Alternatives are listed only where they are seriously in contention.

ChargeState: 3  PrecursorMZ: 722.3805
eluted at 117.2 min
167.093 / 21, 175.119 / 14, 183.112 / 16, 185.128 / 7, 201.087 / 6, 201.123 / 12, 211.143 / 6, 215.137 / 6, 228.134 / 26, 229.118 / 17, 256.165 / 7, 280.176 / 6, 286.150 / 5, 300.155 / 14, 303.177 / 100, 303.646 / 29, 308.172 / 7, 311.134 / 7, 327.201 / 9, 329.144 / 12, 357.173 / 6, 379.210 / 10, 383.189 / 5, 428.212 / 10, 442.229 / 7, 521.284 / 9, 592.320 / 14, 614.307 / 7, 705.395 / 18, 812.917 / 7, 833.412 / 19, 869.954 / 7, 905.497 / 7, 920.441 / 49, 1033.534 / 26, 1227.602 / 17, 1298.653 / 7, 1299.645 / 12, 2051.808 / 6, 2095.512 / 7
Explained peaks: 175.119 [y1]; 183.112 [internal-IS-H2O]; 185.128 [internal-AL]; 201.087 [internal-EA]; 201.123 [internal-IS]; 228.134 [b3]; 229.118 [internal-VE]; 256.165 [internal-ALA]; 280.176 [internal-H(cam)I-CO]; 286.150 [y2-NH3]; 300.155 [internal-AVE]; 303.177 [y2]; 308.172 [internal-H(cam)I]; 327.201 [internal-ALAA]; 357.173 [b4]; 379.210 [internal-LAH(cam)]; 428.212 [b5]; 614.307 [y11++]; 812.917 [y16++]; 833.412 [y8]; 920.441 [y9]; 1033.534 [y10]; 1227.602 [y11]; 1298.653 [y12]
Candidates, best first:
1. GAVEALAAALAH(cam)ISGATSVDQR [90%]
Elemental formula: C91H153N29O32
Precursor error: -1.8 ppm
Protein's organism: Homo sapiens

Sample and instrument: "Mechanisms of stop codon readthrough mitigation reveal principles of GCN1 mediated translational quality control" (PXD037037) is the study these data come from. Organisms in this study: Caenorhabditis elegans and Homo sapiens. Protease used: trypsin. Data were collected with HCD fragmentation on Q Exactive HF.